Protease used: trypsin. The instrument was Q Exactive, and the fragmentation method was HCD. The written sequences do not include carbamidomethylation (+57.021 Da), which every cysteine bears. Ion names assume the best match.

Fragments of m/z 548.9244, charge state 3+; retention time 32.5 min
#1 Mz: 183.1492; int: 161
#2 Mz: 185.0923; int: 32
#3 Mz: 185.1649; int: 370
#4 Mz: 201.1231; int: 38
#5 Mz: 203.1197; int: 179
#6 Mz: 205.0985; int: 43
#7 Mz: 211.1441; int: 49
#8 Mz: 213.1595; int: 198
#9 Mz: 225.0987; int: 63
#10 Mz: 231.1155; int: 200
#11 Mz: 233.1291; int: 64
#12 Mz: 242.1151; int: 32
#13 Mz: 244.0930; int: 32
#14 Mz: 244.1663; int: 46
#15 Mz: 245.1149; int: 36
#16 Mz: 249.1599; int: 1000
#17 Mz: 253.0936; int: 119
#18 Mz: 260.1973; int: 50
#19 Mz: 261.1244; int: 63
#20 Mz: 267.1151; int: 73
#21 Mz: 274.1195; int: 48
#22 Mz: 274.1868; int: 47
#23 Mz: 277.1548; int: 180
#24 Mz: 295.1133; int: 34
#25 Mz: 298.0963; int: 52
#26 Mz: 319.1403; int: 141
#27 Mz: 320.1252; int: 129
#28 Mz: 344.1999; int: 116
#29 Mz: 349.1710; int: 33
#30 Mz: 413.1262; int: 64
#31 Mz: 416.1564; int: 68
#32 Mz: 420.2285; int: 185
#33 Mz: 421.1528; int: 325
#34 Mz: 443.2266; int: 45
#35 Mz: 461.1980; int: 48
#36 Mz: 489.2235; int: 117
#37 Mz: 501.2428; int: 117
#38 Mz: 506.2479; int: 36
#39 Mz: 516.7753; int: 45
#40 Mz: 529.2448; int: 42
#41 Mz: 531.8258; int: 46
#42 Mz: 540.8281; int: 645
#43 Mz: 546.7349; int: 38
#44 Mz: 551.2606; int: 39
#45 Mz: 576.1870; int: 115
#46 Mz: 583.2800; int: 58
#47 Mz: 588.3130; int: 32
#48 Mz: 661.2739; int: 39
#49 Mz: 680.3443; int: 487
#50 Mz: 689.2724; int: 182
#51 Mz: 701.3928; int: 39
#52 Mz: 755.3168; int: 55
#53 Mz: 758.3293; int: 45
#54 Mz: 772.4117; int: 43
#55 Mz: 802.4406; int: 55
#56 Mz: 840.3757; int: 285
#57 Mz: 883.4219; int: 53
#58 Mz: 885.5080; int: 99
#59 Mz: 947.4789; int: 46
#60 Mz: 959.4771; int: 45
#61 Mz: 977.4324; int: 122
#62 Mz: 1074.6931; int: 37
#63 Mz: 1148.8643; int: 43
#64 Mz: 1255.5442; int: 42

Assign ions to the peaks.
y(2) at 260.1973 | y(3) at 420.2285 | y(5) at 680.3443 | y(6) at 840.3757 | y(7) at 977.4324 | y(7)++ at 489.2235 | y(8)++ at 546.7349 | b(2) at 277.1548 | a(2) at 249.1599 | int(DHC) at 413.1262 | int(YDH) at 416.1564 | int(CPY) at 421.1528 | int(IYDH) at 529.2448 | int(YDHC) at 576.1870

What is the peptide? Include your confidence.
1. LYIYDHCPYCLK (prob. 0.99)